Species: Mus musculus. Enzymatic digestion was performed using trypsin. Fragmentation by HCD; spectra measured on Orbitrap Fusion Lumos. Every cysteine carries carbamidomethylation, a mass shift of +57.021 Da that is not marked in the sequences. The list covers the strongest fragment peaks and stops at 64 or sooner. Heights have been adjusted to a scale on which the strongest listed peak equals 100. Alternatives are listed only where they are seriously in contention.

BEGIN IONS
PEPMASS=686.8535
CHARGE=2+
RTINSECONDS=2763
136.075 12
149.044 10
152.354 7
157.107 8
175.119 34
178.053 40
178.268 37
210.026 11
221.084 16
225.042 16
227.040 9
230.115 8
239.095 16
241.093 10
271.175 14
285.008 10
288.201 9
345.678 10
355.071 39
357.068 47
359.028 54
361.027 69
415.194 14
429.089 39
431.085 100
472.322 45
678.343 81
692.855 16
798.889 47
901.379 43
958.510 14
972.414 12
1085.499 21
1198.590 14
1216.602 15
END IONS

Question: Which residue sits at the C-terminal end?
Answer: Arginine (R).

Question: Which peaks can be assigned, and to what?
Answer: y1 +R = 175.119; y2 +L = 288.201; y4 +AL = 472.322; y8 = 958.510; y10 +EE = 1216.602; b3 +REE = 415.194; b7 = 901.379; b8 +A = 972.414; b9 +L = 1085.499; b10 +L = 1198.590; y1-18 = 157.107; y2-17 = 271.175; prec-17(2+) = 678.343

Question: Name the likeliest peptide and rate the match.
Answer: REEWANDALLR [99%]

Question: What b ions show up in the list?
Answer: b3, b7, b8, b9 and b10.

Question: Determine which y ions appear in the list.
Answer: y1, y2, y4, y8 and y10.